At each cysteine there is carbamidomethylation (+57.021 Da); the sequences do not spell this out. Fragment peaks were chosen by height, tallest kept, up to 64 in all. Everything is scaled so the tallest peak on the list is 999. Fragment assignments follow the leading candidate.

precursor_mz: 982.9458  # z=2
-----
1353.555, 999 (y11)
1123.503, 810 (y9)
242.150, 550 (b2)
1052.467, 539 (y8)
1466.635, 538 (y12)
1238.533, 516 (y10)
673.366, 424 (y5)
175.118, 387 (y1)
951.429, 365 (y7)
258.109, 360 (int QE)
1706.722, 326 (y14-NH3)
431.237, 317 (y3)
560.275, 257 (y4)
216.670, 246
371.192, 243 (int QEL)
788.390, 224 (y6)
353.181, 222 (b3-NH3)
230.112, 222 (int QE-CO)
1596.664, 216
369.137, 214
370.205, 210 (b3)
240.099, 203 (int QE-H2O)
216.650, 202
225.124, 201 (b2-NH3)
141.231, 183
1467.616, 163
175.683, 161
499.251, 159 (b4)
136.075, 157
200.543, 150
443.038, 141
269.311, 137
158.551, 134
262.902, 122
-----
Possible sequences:
1. LQQELDDATM(+31.99)DLEQQR [0.90]
Theoretical neutral mass: 1963.8793 Da; Explained intensity: 78%; Organism: Homo sapiens; Observed mass: 1963.877 Da; Stretches of unproven order: L1-Q2

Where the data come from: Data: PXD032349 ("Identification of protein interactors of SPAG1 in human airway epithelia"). Material from Homo sapiens was analysed. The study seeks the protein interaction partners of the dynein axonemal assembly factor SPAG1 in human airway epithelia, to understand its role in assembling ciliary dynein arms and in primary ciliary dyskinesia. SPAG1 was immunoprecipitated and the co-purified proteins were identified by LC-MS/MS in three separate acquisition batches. The enzyme used for digestion was trypsin. The instrument was Q Exactive HF, and the fragmentation method was HCD.